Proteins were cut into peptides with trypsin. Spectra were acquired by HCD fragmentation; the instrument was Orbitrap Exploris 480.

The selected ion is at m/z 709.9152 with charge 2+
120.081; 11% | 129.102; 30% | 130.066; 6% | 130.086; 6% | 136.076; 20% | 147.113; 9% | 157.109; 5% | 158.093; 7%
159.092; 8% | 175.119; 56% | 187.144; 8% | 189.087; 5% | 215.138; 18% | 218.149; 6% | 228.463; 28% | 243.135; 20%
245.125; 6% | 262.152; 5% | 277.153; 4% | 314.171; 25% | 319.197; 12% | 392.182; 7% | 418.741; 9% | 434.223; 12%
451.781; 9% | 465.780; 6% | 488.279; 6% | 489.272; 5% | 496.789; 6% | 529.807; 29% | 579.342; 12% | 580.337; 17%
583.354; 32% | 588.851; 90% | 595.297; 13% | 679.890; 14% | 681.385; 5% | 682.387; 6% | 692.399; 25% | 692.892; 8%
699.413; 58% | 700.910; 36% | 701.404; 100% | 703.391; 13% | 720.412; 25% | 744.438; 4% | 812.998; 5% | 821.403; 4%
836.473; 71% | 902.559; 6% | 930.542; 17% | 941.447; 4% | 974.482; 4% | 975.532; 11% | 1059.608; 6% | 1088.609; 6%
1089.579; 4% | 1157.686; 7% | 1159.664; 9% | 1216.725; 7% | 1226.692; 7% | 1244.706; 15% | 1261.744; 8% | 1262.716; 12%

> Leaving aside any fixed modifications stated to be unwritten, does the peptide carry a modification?
Modifications to report: none.

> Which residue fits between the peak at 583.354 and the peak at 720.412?
Observed 137.058, residue mass 137.059, matched to histidine (H).

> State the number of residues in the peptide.
Peptide length = 12 residues.

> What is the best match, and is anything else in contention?
LEALRHPIQVSR - 0.99

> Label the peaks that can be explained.
| m/z | ion |
|---|---|
| 175.119 | y1 |
| 262.152 | y2 |
| 489.272 | y4 |
| 699.413 | y6 |
| 836.473 | y7 |
| 418.741 | y7++ |
| 496.789 | y8++ |
| 588.851 | y10++ |
| 243.135 | b2 |
| 314.171 | b3 |
| 583.354 | b5 |
| 720.412 | b6 |
| 930.542 | b8 |
| 465.780 | b8++ |
| 529.807 | b9++ |
| 1157.686 | b10 |
| 579.342 | b10++ |
| 1244.706 | b11 |
| 157.109 | y1-H2O |
| 158.093 | y1-NH3 |
| 245.125 | y2-NH3 |
| 682.387 | y6-NH3 |
| 488.279 | y8-NH3++ |
| 1159.664 | y10-NH3 |
| 580.337 | y10-NH3++ |
| 703.391 | b6-NH3 |
| 1226.692 | b11-H2O |
| 215.138 | a2 |
| 902.559 | a8 |
| 700.910 | p-H2O++ |
| 701.404 | p-NH3++ |

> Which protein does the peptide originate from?
ATPase family AAA domain-containing protein 3A (ATAD3A, Q9NVI7), residues 294 to 305; the same sequence is also encoded elsewhere (other genes: 1).

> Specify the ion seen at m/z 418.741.
The ion at m/z 418.741 is y7++, corresponding to the last 7 residues (HPIQVSR), charge 2+.

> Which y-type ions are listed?
y1, y2, y4, y6, y7, y8 and y10.